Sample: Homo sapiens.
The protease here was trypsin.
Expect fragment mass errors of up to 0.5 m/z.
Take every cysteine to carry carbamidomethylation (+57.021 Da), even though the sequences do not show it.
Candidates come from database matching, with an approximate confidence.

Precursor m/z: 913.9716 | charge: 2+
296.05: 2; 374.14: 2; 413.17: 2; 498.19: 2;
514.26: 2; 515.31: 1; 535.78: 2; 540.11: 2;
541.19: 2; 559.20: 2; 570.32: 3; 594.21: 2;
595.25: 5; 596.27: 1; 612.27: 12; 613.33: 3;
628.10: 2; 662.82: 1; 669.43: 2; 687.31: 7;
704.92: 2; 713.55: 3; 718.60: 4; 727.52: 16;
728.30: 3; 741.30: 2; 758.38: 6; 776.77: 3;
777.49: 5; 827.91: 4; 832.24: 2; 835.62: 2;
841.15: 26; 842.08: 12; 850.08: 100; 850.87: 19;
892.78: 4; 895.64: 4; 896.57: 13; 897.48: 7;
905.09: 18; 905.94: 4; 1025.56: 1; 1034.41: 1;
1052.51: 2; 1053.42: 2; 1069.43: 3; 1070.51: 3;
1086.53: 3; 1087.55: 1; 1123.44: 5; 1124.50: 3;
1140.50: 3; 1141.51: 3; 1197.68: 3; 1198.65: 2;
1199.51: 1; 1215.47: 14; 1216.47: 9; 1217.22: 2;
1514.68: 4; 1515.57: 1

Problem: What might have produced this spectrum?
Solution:
  RRPSDENTIAPSEVQK (confidence 0.99)

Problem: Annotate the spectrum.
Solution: 296.05 [b2-NH3], 595.25 [b5-NH3], 596.27 [b5-NH3 M+1], 612.27 [b5], 613.33 [b5 M+1], 687.31 [y6], 727.52 [b13^2], 758.38 [y7], 841.15 [b15^2], 905.09 [precursor-H2O^2], 1052.51 [b9-NH3], 1053.42 [b9-NH3 M+1], 1086.53 [y10], 1087.55 [y10 M+1], 1123.44 [b10-NH3], 1124.50 [b10-NH3 M+1], 1140.50 [b10], 1141.51 [b10 M+1], 1197.68 [y11-H2O], 1198.65 [y11-H2O M+1], 1215.47 [y11], 1216.47 [y11 M+1], 1514.68 [y14], 1515.57 [y14 M+1]